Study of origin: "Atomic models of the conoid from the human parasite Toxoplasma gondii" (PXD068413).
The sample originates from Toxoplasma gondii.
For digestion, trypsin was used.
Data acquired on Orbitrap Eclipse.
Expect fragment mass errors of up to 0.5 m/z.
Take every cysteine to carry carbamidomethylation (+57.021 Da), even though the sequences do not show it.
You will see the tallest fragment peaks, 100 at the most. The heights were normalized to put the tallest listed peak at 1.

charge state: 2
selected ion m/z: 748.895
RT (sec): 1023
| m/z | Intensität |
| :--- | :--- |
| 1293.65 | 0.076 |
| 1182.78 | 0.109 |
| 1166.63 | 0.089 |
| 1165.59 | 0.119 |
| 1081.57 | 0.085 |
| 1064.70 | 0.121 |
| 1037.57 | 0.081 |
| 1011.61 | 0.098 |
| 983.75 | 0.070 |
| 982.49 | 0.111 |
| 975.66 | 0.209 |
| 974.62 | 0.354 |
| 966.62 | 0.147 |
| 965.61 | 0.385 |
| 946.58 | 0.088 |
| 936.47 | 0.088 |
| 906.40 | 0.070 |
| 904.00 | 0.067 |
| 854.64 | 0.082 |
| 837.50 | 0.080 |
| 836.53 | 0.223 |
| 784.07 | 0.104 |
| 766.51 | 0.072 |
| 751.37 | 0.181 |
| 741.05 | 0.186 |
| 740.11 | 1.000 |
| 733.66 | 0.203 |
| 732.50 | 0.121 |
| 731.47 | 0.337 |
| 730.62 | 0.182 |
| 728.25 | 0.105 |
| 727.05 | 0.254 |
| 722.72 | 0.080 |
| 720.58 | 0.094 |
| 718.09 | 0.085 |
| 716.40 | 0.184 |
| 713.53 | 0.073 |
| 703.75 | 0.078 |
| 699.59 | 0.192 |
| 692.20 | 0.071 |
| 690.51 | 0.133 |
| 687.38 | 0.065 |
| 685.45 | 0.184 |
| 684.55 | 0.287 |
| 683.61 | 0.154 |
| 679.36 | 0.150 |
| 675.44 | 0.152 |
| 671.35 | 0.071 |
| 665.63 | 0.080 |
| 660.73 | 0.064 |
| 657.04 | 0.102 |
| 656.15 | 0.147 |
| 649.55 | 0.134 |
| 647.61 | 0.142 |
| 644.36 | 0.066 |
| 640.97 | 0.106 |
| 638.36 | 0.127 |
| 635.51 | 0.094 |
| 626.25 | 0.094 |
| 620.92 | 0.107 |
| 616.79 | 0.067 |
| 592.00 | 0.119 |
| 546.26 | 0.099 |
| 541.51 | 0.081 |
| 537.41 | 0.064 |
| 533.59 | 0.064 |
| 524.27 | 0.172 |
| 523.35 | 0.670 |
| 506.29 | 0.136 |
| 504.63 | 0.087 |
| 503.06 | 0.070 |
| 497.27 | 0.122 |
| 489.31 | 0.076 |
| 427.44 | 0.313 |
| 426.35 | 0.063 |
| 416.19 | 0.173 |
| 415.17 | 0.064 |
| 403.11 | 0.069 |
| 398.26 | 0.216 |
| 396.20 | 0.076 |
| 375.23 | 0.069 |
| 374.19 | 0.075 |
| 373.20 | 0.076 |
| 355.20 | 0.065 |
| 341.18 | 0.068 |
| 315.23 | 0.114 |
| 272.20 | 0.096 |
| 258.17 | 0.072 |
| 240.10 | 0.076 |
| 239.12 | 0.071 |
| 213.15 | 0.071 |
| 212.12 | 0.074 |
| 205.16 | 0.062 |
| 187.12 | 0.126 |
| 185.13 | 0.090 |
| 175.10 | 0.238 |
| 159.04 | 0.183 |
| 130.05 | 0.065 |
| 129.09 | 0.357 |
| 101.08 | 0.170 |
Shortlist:
  SVQTVESSRPPGPR (confidence 99%)
Modifications: none | Formula: C62H105N21O22 | Monoisotopic mass: 1495.7743 Da | Share of listed intensity explained: 50% | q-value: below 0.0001 | Species: Toxoplasma gondii | Observed mass: 1495.775 Da
Assignments: 740.11 -> prec-H2O 2+ | 523.35 -> y5 | 965.61 -> y9-NH3 | 974.62 -> b9 | 731.47 -> b7 | 427.44 -> y8 2+ | 175.10 -> y1 | 836.53 -> y8-NH3 | 398.26 -> b4-H2O | 975.66 -> b9 13C | 159.04 -> a2 | 416.19 -> b4 | 524.27 -> y5 13C | 679.36 -> y6 | 656.15 -> y12 2+ | 966.62 -> y9-NH3 13C | 506.29 -> y5-NH3 | 187.12 -> b2 | 497.27 -> b5-H2O | 732.50 -> b7 13C | 592.00 -> y11 2+ | 1165.59 -> y11-NH3 | 315.23 -> b3 | 982.49 -> y9 | 1182.78 -> y11 | 272.20 -> y2 | 626.25 -> b6-H2O | 1166.63 -> y11-NH3 13C | 1081.57 -> y10 | 541.51 -> y10 2+ | 837.50 -> y8-NH3 13C | 1293.65 -> y12-NH3 | 713.53 -> b7-H2O | 766.51 -> y7 | 644.36 -> b6 | 426.35 -> y4